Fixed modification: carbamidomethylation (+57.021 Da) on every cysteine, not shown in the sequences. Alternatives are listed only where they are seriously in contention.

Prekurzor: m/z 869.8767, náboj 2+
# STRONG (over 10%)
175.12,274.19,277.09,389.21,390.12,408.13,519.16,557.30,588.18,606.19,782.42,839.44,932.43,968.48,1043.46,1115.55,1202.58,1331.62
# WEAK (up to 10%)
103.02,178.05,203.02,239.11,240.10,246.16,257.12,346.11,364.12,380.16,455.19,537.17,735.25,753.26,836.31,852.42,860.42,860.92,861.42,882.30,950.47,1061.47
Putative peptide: EM[+15.9949]MESFEGPQPADVR (80%) / EMM[+15.9949]ESFEGPQPADVR (20%)
Protein's organism: Homo sapiens
Neutral mass: 1737.739 Da
Identified fragments for the first candidate:
y1: 175.12
y2: 274.19
b2: 277.09
y3: 389.21
b3-H2O: 390.12
b3: 408.13
b4-H2O: 519.16
b4: 537.17
y5: 557.30
b5-H2O: 606.19
b6-H2O: 753.26
y7: 782.42
b7-CH4SO: 836.31
y8: 839.44
b7-H2O: 882.30
y9-H2O: 950.47
y9: 968.48
y10: 1115.55
y11: 1202.58
y12: 1331.62

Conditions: Organism: Homo sapiens. Conditions of this sample: strain: U2OS; material: cells; method: Q Exactive HF; fraction: F1. The peptides result from digestion with trypsin. MS2 fragmentation method: HCD.